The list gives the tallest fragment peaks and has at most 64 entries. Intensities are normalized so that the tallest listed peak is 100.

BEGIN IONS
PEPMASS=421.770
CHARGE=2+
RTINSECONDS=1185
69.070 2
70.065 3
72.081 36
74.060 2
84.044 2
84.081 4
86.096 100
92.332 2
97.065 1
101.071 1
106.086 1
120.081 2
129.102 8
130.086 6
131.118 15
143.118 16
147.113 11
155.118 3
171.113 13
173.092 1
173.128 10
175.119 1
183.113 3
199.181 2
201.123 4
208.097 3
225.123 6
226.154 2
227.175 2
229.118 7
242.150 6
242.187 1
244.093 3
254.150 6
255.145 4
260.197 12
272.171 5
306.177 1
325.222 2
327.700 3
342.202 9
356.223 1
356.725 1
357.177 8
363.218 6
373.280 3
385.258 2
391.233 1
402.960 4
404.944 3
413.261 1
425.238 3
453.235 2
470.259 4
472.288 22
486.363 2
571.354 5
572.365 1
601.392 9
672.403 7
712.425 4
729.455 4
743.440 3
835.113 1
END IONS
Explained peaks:
y1: 147.11
y2: 260.20
y3: 373.28
y4: 486.36
y5: 601.39
y6: 729.46
b2: 242.15
b3: 357.18
b4: 470.26
y1-18: 129.10
y1-17: 130.09
y2-18: 242.19
y6-17: 712.43
y6-18(2+): 356.22
b2-17: 225.12
b4-17: 453.24
p-17(2+): 413.26
int(LI-28): 199.18
int(DL-28): 201.12
int(LI): 227.18
int(DL): 229.12
int(QD): 244.09
int(DLI): 342.20
Imm-Q-17: 84.04
Imm-K-17: 84.08
Imm-L/I: 86.10
Imm-Q: 101.07
Best hit: LQDLIIK (98%)
PTMs: none
Share of listed intensity explained: 53%
Backbone bonds with an ion: 6 of 6
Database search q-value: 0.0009
Probable second peptide in the scan: VATVSLPR, charge 2, m/z 421.76; its peaks: b2 171.11, y1 175.12, y2 272.17, y3 385.26, y4 472.29, y5 571.35, y6 672.40, y7 743.44

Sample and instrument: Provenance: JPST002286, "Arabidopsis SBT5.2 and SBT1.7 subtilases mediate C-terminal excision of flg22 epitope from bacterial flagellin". Conditions of this sample: organism: Arabidopsis thaliana; strain: Columbia; material: native 2D gel piece of submerged culture medium; genotype: wild type; medium: B5 liquid medium with 1% sucrose; extract: in-gel Lys-C/trypsin digest; in-gel activity: highest active spot. Protein cleavage by trypsin. Acquired on Q Exactive with HCD.